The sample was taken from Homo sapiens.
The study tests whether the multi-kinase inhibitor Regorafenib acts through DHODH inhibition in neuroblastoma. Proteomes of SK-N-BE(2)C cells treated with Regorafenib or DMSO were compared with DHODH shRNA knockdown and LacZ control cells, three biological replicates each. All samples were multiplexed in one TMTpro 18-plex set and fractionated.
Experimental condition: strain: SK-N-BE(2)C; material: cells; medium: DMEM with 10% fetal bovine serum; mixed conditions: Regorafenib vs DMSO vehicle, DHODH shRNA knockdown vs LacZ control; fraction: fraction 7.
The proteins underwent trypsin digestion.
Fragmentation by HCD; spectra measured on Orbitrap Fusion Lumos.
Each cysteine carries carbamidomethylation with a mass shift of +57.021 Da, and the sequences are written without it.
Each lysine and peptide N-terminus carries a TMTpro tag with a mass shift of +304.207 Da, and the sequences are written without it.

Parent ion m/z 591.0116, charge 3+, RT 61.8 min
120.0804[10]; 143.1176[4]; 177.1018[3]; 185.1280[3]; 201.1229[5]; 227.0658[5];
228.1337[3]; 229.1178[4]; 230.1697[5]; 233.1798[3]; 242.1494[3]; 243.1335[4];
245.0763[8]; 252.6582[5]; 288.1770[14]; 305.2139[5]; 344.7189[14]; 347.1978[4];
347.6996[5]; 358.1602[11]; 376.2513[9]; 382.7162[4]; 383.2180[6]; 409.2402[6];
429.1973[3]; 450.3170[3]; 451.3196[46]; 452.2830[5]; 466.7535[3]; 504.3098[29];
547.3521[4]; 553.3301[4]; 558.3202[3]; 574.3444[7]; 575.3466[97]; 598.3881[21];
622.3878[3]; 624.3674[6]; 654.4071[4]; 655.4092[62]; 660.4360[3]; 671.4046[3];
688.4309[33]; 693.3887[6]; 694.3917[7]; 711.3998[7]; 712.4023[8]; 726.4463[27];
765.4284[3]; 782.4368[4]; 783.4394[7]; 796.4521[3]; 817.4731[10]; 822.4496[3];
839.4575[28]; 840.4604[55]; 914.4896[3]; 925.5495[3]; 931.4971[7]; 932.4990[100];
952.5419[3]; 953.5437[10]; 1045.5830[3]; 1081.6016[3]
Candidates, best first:
#1 AQALEDLAGFK [uncertain]
#2 AQAIEDLAGFK [uncertain]
Observed mass: 1770.013 Da
Labelled peaks, assuming the first: 451.3196 -> y1, 598.3881 -> y2, 655.4092 -> y3, 726.4463 -> y4, 376.2513 -> b1, 504.3098 -> b2, 575.3466 -> b3, 688.4309 -> b4, 817.4731 -> b5, 932.4990 -> b6, 1045.5830 -> b7, 558.3202 -> b3-NH3, 671.4046 -> b4-NH3, 914.4896 -> b6-H2O, 547.3521 -> a3, 660.4360 -> a4, 185.1280 -> int. AL, 201.1229 -> int. DL-CO, 227.0658 -> int. ED-H2O, 229.1178 -> int. DL, 242.1494 -> int. LAG, 243.1335 -> int. LE, 245.0763 -> int. ED, 358.1602 -> int. LED, 429.1973 -> int. ALED, 120.0804 -> imm(F), 305.2139 -> cleaved tag